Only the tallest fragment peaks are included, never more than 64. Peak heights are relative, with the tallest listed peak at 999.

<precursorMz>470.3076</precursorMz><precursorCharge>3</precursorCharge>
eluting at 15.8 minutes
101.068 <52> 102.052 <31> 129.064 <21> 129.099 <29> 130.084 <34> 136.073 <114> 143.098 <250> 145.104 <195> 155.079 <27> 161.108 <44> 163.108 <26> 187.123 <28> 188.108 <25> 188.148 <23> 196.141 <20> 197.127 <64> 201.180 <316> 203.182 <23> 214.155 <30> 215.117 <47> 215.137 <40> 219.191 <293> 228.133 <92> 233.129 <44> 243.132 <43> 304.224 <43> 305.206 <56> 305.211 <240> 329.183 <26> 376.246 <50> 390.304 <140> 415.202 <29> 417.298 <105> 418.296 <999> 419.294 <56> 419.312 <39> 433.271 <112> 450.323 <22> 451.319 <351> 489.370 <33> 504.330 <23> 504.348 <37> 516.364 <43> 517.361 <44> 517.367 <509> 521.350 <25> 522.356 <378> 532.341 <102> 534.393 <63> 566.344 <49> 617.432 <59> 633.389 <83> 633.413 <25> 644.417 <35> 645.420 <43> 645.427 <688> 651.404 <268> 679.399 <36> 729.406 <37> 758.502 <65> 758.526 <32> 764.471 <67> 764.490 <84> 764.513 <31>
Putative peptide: [+304.2054]-INLIEAK[+304.2054]
Probability: 30%
Other contenders: [+304.2054]-LNLIEAK[+304.2054] (30%); [+304.2054]-INLLEAK[+304.2054] (30%)
I/L variants: identical fragment masses.
Measured neutral mass: 1407.901 Da
Fragment annotation (top candidate):
b1	418.296
b3	645.427
y2	522.356
y1	451.319
y3	651.404
whole tag	305.211
a1	390.304
b2	532.341
internal-NL	228.133
y4	764.490
y3-H2O	633.389
b4	758.502
a3	617.432
a2	504.348

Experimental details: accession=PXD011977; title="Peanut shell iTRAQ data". The sample material stems from Arachis hypogaea. The protein sample was treated with trypsin for digestion. These spectra were measured on TripleTOF 5600.